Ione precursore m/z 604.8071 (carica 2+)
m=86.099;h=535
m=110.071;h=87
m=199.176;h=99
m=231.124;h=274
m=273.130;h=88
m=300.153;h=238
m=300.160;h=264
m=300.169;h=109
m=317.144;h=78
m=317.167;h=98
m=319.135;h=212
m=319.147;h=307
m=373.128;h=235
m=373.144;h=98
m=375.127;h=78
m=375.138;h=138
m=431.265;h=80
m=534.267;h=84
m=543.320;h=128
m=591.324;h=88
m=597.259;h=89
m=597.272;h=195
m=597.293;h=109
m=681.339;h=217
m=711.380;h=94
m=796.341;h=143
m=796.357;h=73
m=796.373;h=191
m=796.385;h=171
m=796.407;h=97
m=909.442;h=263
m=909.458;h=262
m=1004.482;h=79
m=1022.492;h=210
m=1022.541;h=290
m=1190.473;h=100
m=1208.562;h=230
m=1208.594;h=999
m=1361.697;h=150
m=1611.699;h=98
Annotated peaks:
86.099 → Imm-L/I
110.071 → Imm-H
300.153 → b3
319.135 → y2
534.267 → y4
681.339 → y5
796.357 → y6
909.442 → y7
1022.541 → y8
1208.594 → p
Matches:
1. GEIIDFSKHY	0.99
Modifications: none
Chemical formula: C56H81N13O17
Matched intensity: 41%
Backbone bonds with an ion: 6 of 9
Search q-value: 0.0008
Source protein: Histone acetyltransferase KAT6B (KAT6B, Q8WYB5)
Position in protein: 453-462
Taxon: Homo sapiens
Precursor neutral mass: 1207.600 Da
Order taken from the database: G1-E2, S7-K8, H9-Y10

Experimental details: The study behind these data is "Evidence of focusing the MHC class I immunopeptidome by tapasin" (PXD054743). The sample derives from Homo sapiens. Recorded for this sample: strain: LCL 721.220; material: B-lymphoblast cell line; genotype: HLA-B*44:02 with tapasin; extract: MHC class I immunoaffinity purified peptides, acid eluted; fraction: 7. These are peptides measured without any protease digest. Instrument for these spectra: TripleTOF 5600.